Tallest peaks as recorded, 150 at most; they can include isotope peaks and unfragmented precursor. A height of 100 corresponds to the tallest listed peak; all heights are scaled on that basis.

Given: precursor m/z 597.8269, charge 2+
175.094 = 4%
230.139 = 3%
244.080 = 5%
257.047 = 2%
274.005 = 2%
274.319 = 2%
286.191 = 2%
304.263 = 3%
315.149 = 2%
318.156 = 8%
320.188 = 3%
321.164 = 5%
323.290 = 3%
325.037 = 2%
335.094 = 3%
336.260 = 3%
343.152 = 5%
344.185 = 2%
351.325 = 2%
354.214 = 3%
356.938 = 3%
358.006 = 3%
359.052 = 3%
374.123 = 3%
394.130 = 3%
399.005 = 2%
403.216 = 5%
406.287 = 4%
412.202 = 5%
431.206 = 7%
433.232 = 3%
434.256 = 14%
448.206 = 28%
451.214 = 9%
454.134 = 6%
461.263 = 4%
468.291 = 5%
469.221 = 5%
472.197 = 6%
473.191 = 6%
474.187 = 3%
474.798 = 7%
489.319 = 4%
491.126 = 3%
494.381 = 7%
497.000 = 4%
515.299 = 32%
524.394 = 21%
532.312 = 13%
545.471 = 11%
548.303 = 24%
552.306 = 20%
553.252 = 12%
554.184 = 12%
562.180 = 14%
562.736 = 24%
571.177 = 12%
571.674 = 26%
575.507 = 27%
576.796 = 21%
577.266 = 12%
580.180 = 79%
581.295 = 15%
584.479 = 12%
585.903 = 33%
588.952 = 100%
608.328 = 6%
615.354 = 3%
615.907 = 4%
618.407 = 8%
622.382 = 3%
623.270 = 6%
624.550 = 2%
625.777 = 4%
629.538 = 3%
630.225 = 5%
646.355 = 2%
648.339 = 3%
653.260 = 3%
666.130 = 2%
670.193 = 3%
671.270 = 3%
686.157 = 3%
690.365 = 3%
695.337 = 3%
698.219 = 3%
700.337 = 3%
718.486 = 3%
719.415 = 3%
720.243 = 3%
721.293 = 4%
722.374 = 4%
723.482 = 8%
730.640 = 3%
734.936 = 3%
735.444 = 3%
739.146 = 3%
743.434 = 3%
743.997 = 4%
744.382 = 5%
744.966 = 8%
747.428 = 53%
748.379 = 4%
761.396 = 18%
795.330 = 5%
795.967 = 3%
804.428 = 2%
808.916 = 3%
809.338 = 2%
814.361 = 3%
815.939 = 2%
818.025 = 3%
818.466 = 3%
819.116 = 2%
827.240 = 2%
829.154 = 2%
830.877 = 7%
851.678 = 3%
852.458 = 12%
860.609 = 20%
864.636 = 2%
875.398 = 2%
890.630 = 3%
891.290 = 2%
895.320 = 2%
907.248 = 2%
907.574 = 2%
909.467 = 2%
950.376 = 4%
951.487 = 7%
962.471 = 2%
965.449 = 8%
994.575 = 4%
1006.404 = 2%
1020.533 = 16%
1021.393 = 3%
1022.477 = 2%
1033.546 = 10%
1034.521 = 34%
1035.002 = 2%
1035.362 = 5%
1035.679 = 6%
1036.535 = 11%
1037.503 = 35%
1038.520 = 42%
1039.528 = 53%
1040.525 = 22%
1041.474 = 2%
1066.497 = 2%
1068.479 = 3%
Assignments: y3-NH3+ = 431.21; b1+ = 434.26; y5+ = 690.37; y6+ = 761.40; b6+ = 1020.53
Sequence: [TMTpro]-EAIEIC[Carbamidomethyl]R
How sure: fairly confident
Modifications: a TMTpro tag on the N-terminus and carbamidomethylation on C6
Formula: C44[13C]7H88N12[15N]2O16S
Mass error: -0.5 ppm
Bonds covered: 3 of 6
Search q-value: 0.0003
Measured neutral mass: 1193.639 Da
Order not fixed by the main ion series: I3-C6

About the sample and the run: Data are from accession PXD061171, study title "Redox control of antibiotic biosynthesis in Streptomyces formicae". Sample organism: Streptomyces formicae. Sample conditions: material: whole-cell biomass; medium: SFM agar; time: 5 days growth. The sample was digested using trypsin. Spectra were recorded on Orbitrap Eclipse using CID fragmentation.